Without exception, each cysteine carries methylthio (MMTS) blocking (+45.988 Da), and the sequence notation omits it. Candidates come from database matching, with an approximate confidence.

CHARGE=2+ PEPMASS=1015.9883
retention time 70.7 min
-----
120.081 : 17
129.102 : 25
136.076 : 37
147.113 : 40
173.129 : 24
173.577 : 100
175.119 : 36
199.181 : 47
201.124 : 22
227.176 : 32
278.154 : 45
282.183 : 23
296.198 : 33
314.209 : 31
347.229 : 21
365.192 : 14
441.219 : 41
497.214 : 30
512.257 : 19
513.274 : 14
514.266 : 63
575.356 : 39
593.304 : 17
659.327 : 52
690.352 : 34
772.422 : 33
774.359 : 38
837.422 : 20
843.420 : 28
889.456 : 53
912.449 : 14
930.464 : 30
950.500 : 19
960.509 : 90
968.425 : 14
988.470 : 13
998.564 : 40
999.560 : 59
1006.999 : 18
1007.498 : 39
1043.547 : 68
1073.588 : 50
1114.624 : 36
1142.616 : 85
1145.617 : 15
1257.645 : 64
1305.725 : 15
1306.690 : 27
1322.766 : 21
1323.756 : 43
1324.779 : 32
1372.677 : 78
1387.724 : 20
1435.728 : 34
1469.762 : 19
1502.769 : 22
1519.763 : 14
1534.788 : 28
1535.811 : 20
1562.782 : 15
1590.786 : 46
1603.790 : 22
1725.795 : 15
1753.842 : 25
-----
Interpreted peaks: 175.119: y1; 593.304: y5; 690.352: y6; 837.422: y7; 950.500: y8; 1306.690: y11; 1435.728: y12; 1534.788: y13; 497.214: b5; 968.425: b9; 1725.795: b16-H2O; 1006.999: precursor-H2O++; 1007.498: precursor-NH3++; 120.081: imm F
Best hit: GSSHQVENEILFPGCVLR
Probability: 0.90
Alternatives: nothing close
Chemical formula: C87H139N25O27S2; Calculated monoisotopic mass: 2029.9714 Da; Precursor mass error: -4.6 ppm; Share of listed intensity explained: 16%; Backbone bonds with an ion: 9 of 17; From protein: SEC14-like protein 4 (Sec14l4, Q8R0F9); Protein's organism: Mus musculus; Observed mass: 2029.962 Da

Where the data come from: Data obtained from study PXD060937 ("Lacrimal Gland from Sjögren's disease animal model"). Sample origin: Mus musculus. Conditions of this sample: material: lacrimal gland; strain: BALB/c; health: healthy control; time: 38 weeks of age; extract: urea lysate, S-Trap tryptic digest. Digest: trypsin. Recorded with HCD fragmentation (instrument: Orbitrap Fusion ETD).